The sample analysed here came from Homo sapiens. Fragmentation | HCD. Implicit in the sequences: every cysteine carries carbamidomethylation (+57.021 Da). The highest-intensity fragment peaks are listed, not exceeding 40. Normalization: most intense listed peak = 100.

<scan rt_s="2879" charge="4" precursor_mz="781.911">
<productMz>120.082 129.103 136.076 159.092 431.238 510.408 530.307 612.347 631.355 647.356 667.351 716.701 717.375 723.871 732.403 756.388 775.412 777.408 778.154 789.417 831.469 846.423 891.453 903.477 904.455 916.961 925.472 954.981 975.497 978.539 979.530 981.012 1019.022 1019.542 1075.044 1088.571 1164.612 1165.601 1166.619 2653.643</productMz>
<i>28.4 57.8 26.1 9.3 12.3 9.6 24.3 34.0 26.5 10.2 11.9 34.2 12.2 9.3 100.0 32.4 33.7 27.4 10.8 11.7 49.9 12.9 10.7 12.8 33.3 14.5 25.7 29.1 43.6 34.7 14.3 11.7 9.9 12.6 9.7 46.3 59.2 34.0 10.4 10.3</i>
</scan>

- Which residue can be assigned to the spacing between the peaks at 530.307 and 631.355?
  Measured gap 101.048 versus residue mass 101.048: a match to threonine (T).

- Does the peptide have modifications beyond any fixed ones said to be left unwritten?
  Yes, report acetylation on the N-terminus.

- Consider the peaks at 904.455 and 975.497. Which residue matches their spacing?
  The match is alanine (A): gap 71.042, residue mass 71.037.

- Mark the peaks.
  431.24 [y3 +QQR] | 530.31 [y4 +V] | 631.36 [y5 +T] | 732.40 [y6 +T] | 831.47 [y7 +V] | 978.54 [y8 +F] | 1164.61 [y10 +GE] | 954.98 [y16^2] | 1019.02 [y17^2 +K] | 717.38 [y18^3 +L] | 612.35 [b6] | 775.41 [b7 +Y] | 904.46 [b8 +E] | 975.50 [b9 +A] | 1088.57 [b10 +L] | 723.87 [b13^2 +KDD] | 916.96 [b16^2 +SWL] | 981.01 [b17^2 +K] | 1166.62 [y20-H2O^2] | 777.41 [parent-H2O^4] | 120.08 [F immonium] | 136.08 [Y immonium] | 159.09 [W immonium]

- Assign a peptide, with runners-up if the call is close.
  (ac)-GKEVGVYEALKDDSWLKGEFVTTVQQR - good, 90%

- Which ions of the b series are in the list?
  b6, b7, b8, b9, b10, b13, b16 and b17.

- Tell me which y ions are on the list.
  y3, y4, y5, y6, y7, y8, y10, y16, y17 and y18.